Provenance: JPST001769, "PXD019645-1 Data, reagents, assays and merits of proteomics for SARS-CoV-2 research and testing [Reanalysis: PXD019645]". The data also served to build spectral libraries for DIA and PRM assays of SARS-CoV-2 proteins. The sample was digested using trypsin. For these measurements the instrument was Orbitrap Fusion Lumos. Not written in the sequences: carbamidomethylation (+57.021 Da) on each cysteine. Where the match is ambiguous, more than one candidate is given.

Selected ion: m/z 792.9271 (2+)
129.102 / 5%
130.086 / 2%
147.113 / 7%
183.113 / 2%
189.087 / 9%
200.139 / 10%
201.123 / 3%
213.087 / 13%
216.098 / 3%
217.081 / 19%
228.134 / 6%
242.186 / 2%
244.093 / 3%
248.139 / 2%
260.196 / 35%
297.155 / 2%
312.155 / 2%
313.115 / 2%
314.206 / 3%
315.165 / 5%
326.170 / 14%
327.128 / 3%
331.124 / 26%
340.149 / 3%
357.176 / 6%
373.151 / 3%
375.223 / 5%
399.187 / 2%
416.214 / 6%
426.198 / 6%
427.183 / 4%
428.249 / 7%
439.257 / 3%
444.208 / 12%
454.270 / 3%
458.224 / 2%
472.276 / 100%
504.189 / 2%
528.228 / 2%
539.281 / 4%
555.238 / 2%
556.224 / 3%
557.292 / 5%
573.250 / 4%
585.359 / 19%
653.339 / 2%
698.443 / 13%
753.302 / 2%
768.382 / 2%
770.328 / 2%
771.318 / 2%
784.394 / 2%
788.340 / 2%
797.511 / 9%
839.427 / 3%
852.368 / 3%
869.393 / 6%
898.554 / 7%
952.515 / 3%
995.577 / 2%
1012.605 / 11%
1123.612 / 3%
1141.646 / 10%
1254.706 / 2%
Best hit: SENLENTVIIPDIK - 99%
Calculated mass: 1583.8407 Da
Mass error: -0.6 ppm
Matched intensity: 89%
Bond coverage: 12 of 13
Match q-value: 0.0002
Neutral mass: 1583.840 Da
Ion assignments: 472.276 (y4), 260.196 (y2), 331.124 (b3), 217.081 (b2), 585.359 (y5), 326.170 (int. IPD), 698.443 (y6), 213.087 (int. PD), 444.208 (b4), 1012.605 (y9), 1141.646 (y10), 200.139 (int. NL-CO), 189.087 (a2), 797.511 (y7), 147.113 (y1), 428.249 (int. NTVI), 898.554 (y8), 869.393 (b8-H2O), 228.134 (int. NL), 416.214 (a4), 426.198 (b4-H2O), 357.176 (int. ENL), 315.165 (int. NTV), 375.223 (y3), 129.102 (y1-H2O), 427.183 (b4-NH3), 573.250 (b5), 216.098 (int. NT), 439.257 (int. IIPD), 454.270 (y4-H2O), 556.224 (b5-NH3), 244.093 (int. EN), 201.123 (int. TV), 314.206 (int. TVI), 995.577 (y9-NH3), 788.340 (b7), 313.115 (b3-H2O), 183.113 (int. TV-H2O), 297.155 (int. NTV-H2O), 771.318 (b7-NH3), 770.328 (b7-H2O), 130.086 (y1-NH3), 555.238 (b5-H2O), 242.186 (y2-H2O), 458.224 (int. LENT)